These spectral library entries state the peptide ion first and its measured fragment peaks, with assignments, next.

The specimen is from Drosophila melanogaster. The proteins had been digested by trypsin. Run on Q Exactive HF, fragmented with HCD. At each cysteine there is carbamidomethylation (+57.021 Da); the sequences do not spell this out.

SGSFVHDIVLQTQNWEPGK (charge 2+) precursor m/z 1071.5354
147.112, 0.11 y_1
154.229, 0.03
159.091, 0.03 W immonium
173.092, 0.03
193.856, 0.02
204.134, 0.16 y_2
210.188, 0.02
228.135, 0.02
253.093, 0.05 internal-HD
274.216, 0.03
283.177, 0.04 y_3-H2O
301.187, 1.00 y_3
302.752, 0.03
302.784, 0.03
352.163, 0.03 internal-VHD
361.148, 0.04 b_4-H2O
366.179, 0.03 internal-HDI
379.161, 0.03 b_4
398.217, 0.03
412.216, 0.14 y_4-H2O
430.227, 0.03 y_4
433.485, 0.02
450.233, 0.04 a_5
460.218, 0.03 b_5-H2O
465.245, 0.04 internal-VHDI
478.233, 0.03 b_5
587.298, 0.04
615.286, 0.12 b_6
616.192, 0.02
616.298, 0.08 y_5
659.269, 0.03
713.320, 0.03 y_6-NH3
730.315, 0.25 b_7
775.044, 0.02
815.401, 0.05 a_8
832.915, 0.03 y_14^2
843.398, 0.22 b_8
924.449, 0.03 b_9-H2O
942.469, 0.27 b_9
949.455, 0.02
959.448, 0.08 y_8
1055.541, 0.13 b_10
1087.517, 0.03 y_9
1088.500, 0.03
1183.607, 0.10 b_11
1200.596, 0.14 y_10
1284.651, 0.04 b_12
1299.664, 0.14 y_11
1364.677, 0.03
1365.625, 0.04
1412.734, 0.13 b_13
1526.737, 0.03 b_14
1527.758, 0.15 y_13
1664.839, 0.15 y_14
1665.803, 0.07
1669.547, 0.03
1712.832, 0.03 b_15
1824.885, 0.04 b_16-NH3
1825.850, 0.03
1841.870, 0.20 b_16
1842.848, 0.16
1885.488, 0.03
Certainty: confident, 99%

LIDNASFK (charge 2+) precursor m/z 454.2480
70.066, 0.20
72.081, 0.08
84.045, 0.05
84.081, 0.11 K-NH3 immonium
86.097, 1.00 L/I immonium
86.102, 0.01
87.056, 0.02 N immonium
101.071, 0.04
110.072, 0.16
120.081, 0.10 F immonium
129.102, 0.11 y_1-H2O
130.086, 0.06 y_1-NH3
136.076, 0.13
147.113, 0.14 y_1
159.092, 0.04
170.060, 0.04
175.119, 0.02
177.102, 0.05
183.149, 0.08
185.164, 0.06
199.180, 0.40 a_2
207.113, 0.03 internal-SF-CO
211.144, 0.02
213.033, 0.27
213.160, 0.01
215.029, 0.02
223.107, 0.07
225.097, 0.01
226.153, 0.01
227.176, 0.05 b_2
230.077, 0.03 internal-DN
235.108, 0.08 internal-SF
244.165, 0.04
248.160, 0.03
253.093, 0.05
288.170, 0.01
294.182, 0.06 y_2
301.111, 0.04
302.770, 0.01
317.192, 0.01
333.192, 0.05
339.666, 0.03
340.124, 0.02
341.150, 0.01
341.219, 0.04
350.192, 0.03
352.162, 0.02
353.108, 0.02
370.135, 0.05
372.168, 0.02
381.213, 0.07 y_3
420.343, 0.01
452.251, 0.03 y_4
502.322, 0.01
509.268, 0.01 b_5-H2O
515.318, 0.03
535.250, 0.01
566.294, 0.05 y_5
574.222, 0.01
603.370, 0.03
681.321, 0.17 y_6
699.374, 0.03
703.377, 0.01
794.403, 0.04 y_7
Certainty: confident, 99%

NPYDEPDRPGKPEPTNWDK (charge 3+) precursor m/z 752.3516
159.091, 0.08 W immonium
175.118, 0.09
184.107, 0.21 a_2
195.076, 0.25 b_2-NH3
199.107, 0.20 internal-PT
212.102, 0.12 b_2
219.307, 0.91
227.101, 0.18 internal-EP
233.129, 0.42
262.139, 0.28 y_2
271.107, 0.28
279.098, 0.11 internal-YD
283.177, 0.08 internal-PGK
286.101, 0.08
299.101, 0.10
299.135, 0.11
304.113, 0.27
327.129, 0.18
357.155, 0.11 b_3-H2O
358.139, 0.34 b_3-NH3
375.167, 0.30 b_3
376.153, 0.20
414.129, 0.11
448.218, 0.19 y_3
493.732, 0.22 y_8^2
505.189, 0.08 internal-PYDE
553.306, 0.35
562.256, 0.11 y_4
634.818, 0.08 y_11^2
651.357, 0.29 internal-PDRPGK
712.865, 0.33 y_12^2
714.335, 0.43 y_18^3
726.998, 0.19
746.349, 0.19 precursor-H2O^3
760.366, 0.96 y_6
762.379, 0.11
801.867, 0.08
810.387, 0.23 y_14-NH3^2
818.909, 1.00 y_14^2
868.391, 0.09
874.426, 0.39 y_15-H2O^2
877.440, 0.08
883.421, 0.29 y_15^2
883.924, 0.37 y_15^2 isotope
895.426, 0.11 b_16-H2O^2
898.448, 0.55
932.437, 0.18 y_16-NH3^2
932.926, 0.08
940.944, 0.81 y_16^2
986.453, 0.58 y_8
999.487, 0.12
1006.473, 0.07
1008.552, 0.10
1022.470, 0.52 y_17^2
1022.975, 0.76 y_17^2 isotope
1086.539, 0.10
1087.527, 0.12
1105.591, 0.23
1132.531, 0.07
1193.528, 0.09
1268.618, 0.11 y_11
1724.620, 0.16
1725.397, 0.25
1725.952, 0.19
Certainty: confident, 99%